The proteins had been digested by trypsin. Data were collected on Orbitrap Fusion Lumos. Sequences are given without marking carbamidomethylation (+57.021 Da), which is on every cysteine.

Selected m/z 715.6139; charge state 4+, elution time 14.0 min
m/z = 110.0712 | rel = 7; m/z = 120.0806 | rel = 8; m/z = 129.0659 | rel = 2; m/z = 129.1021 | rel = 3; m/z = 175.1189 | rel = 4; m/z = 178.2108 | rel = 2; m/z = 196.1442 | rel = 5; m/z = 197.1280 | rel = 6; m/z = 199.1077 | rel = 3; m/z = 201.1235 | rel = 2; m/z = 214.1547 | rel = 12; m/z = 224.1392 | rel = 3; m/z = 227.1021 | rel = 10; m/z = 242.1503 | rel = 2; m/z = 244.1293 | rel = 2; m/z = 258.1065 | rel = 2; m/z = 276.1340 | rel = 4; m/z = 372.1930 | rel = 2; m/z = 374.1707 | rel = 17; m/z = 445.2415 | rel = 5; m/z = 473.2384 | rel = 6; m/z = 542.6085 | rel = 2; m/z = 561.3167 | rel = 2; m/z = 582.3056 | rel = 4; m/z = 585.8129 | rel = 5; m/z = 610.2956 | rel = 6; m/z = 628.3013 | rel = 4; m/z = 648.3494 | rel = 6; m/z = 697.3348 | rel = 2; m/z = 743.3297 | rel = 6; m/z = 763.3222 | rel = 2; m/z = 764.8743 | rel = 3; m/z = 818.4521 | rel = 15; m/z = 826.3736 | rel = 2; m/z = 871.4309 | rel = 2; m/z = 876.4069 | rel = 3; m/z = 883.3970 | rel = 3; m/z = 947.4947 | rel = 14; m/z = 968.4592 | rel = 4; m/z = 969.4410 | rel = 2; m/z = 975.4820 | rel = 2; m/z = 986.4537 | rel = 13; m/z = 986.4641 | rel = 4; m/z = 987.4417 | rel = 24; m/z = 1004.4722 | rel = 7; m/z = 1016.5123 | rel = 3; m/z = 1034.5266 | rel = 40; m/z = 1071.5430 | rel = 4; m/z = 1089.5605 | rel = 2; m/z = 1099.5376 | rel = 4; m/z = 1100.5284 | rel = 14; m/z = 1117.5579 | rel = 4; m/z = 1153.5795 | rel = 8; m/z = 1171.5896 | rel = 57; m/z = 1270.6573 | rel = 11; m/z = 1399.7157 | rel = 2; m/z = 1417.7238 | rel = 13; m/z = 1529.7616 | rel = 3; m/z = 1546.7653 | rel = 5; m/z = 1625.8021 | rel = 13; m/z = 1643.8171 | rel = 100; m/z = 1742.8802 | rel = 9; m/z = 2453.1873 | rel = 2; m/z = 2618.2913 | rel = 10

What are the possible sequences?
QIFQEDKDLVPEFVHSEGLSCLIR - 99%

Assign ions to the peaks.
110.0712 = Imm-H, 120.0806 = Imm-F, 175.1189 = y(1), 197.1280 = int VP, 199.1077 = int PE-CO, 201.1235 = int LS, 214.1547 = a(2), 224.1392 = b(2)-H2O, 227.1021 = int PE, 242.1503 = b(2), 244.1293 = int DK, 258.1065 = int QE, 276.1340 = int FQ, 372.1930 = b(3)-NH3, 374.1707 = int PEF, 473.2384 = int VPEF, 561.3167 = y(4), 610.2956 = int PEFVH, 628.3013 = b(5)-H2O, 648.3494 = y(5), 743.3297 = b(6)-H2O, 764.8743 = y(13)-H2O^2+, 818.4521 = y(7), 871.4309 = b(7)-H2O, 947.4947 = y(8), 986.4537 = b(8)-H2O, 987.4417 = b(8)-NH3, 1004.4722 = b(8), 1016.5123 = y(9)-H2O, 1034.5266 = y(9), 1089.5605 = a(9), 1099.5376 = b(9)-H2O, 1100.5284 = b(9)-NH3, 1117.5579 = b(9), 1153.5795 = y(10)-H2O, 1171.5896 = y(10), 1270.6573 = y(11), 1399.7157 = y(12)-H2O, 1417.7238 = y(12), 1546.7653 = y(13), 1625.8021 = y(14)-H2O, 1643.8171 = y(14), 1742.8802 = y(15), 2453.1873 = y(21)-H2O, 2618.2913 = y(22)

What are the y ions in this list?
y1, y4, y5, y7, y8, y9, y10, y11, y12, y13, y14, y15 and y22.

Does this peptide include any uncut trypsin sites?
Number missed: 1, directly after K7.

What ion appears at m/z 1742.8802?
The ion y(15) gives the peak at m/z 1742.8802; it corresponds to the last 15 residues (VPEFVHSEGLSCLIR), charge 1+.

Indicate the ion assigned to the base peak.
mz=1643.8171; ion=y(14); description=the last 14 residues (PEFVHSEGLSCLIR), charge 1+